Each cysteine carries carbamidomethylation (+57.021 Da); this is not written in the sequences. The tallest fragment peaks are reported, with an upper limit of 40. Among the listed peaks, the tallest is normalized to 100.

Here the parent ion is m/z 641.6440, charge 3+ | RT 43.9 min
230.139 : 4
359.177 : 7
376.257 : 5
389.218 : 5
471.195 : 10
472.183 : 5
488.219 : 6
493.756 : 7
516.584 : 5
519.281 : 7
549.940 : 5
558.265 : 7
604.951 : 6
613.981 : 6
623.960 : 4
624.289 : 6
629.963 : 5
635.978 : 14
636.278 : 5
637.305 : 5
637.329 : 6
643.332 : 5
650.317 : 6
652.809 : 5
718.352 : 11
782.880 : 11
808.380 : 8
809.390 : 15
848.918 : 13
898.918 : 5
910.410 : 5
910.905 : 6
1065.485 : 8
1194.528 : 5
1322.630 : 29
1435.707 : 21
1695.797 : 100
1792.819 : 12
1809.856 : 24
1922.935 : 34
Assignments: [(519.281, "y5"), (650.317, "y6"), (808.380, "y8"), (1065.485, "y10"), (1194.528, "y11"), (1322.630, "y12"), (1435.707, "y13"), (718.352, "y13^2"), (782.880, "y14^2"), (1695.797, "y15"), (1809.856, "y16"), (359.177, "b3"), (488.219, "b4"), (493.756, "b8^2"), (558.265, "b9^2"), (637.305, "b11^2"), (652.809, "y12-H2O^2"), (1792.819, "y16-NH3"), (471.195, "b4-NH3"), (635.978, "parent-NH3^3")]
Top candidate: LNMEIKEQEGTMTDGVK
Confidence: very high, 99%
Chemical formula: C79H135N21O30S2
Calculated monoisotopic mass: 1921.9125 Da
Error: -1.2 ppm
Stretches of unproven order: G10-T11, T13-K17

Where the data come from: The material is from Flavobacterium johnsoniae. The sample: medium: CYE medium. The protease used was trypsin. MS instrument: timsTOF Pro.